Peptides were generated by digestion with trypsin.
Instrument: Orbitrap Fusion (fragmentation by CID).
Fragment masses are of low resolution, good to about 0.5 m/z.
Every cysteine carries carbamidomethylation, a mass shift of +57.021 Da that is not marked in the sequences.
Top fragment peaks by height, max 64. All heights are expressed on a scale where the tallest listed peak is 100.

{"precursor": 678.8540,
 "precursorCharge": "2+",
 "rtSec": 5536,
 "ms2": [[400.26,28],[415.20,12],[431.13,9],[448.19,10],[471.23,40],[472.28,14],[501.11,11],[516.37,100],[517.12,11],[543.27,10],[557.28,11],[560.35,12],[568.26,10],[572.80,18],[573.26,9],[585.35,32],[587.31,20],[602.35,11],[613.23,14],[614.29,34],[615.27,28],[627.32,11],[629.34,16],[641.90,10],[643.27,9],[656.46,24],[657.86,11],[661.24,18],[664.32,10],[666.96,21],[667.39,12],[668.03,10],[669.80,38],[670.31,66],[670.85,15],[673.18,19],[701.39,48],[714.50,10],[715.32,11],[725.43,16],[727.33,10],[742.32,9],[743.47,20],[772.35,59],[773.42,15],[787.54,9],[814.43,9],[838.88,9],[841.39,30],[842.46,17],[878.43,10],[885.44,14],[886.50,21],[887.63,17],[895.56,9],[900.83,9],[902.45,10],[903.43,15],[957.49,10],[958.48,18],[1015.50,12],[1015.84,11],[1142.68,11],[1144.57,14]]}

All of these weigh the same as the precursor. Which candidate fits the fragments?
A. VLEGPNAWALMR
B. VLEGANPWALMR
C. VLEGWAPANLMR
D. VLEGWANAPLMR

The answer is D, VLEGWANAPLMR. Count of matched b and y ions: 6 for A, 7 for B, 9 for C and 12 for D.

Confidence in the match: 99%
Fragment assignments: y4 at 516.37, p-H2O^2+ at 670.31, y7 at 772.35, y6 at 701.39, b5 at 585.35, b8 at 841.39, y5 at 587.31, y8 at 958.48, y10^2+ at 572.80, b8 isotope at 842.46, y11^2+ at 629.34, y7 isotope at 773.42, y10 at 1144.57, y9 at 1015.50, a5 at 557.28